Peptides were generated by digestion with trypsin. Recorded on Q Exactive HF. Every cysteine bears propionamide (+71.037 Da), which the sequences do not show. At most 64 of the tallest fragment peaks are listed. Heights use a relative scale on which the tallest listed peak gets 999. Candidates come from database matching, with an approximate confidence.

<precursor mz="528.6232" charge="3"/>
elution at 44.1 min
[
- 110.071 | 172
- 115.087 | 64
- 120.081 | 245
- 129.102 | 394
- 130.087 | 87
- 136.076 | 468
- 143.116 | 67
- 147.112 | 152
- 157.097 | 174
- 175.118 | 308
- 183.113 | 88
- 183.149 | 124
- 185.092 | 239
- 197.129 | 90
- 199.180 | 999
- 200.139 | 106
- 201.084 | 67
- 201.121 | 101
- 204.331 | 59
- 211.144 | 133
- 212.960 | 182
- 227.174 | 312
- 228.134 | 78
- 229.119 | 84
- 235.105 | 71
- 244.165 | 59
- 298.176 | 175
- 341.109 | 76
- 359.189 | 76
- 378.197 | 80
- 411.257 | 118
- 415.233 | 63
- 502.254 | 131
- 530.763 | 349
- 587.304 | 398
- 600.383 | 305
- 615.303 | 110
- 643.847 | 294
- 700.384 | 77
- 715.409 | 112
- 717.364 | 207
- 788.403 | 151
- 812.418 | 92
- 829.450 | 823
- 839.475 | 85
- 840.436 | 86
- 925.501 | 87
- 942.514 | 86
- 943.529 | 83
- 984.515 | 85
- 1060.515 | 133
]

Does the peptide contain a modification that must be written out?
Yes. To be listed: deamidation on Q11.

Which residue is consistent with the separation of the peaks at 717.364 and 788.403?
The observed gap, 71.039, agrees with the residue mass of alanine (A), 71.037.

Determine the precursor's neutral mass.
1582.848 Da, obtained as 3 × (m/z − 1.00728).

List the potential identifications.
SPILLGSQAHQ(deam)IYR (good)

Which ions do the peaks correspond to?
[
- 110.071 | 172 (immonium H)
- 115.087 | 64 (?)
- 120.081 | 245 (?)
- 129.102 | 394 (?)
- 130.087 | 87 (?)
- 136.076 | 468 (immonium Y)
- 143.116 | 67 (?)
- 147.112 | 152 (?)
- 157.097 | 174 (a(2))
- 175.118 | 308 (y(1))
- 183.113 | 88 (?)
- 183.149 | 124 (?)
- 185.092 | 239 (b(2))
- 197.129 | 90 (?)
- 199.180 | 999 (?)
- 200.139 | 106 (?)
- 201.084 | 67 (?)
- 201.121 | 101 (?)
- 204.331 | 59 (?)
- 211.144 | 133 (?)
- 212.960 | 182 (?)
- 227.174 | 312 (?)
- 228.134 | 78 (?)
- 229.119 | 84 (?)
- 235.105 | 71 (?)
- 244.165 | 59 (?)
- 298.176 | 175 (b(3))
- 341.109 | 76 (?)
- 359.189 | 76 (y(5)++)
- 378.197 | 80 (?)
- 411.257 | 118 (b(4))
- 415.233 | 63 (?)
- 502.254 | 131 (y(8)++)
- 530.763 | 349 (y(9)++)
- 587.304 | 398 (y(10)++)
- 600.383 | 305 (?)
- 615.303 | 110 (?)
- 643.847 | 294 (y(11)++)
- 700.384 | 77 (y(12)++)
- 715.409 | 112 (?)
- 717.364 | 207 (y(5))
- 788.403 | 151 (y(6))
- 812.418 | 92 (?)
- 829.450 | 823 (?)
- 839.475 | 85 (?)
- 840.436 | 86 (?)
- 925.501 | 87 (?)
- 942.514 | 86 (?)
- 943.529 | 83 (?)
- 984.515 | 85 (?)
- 1060.515 | 133 (y(9))
]

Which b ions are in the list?
b2, b3 and b4.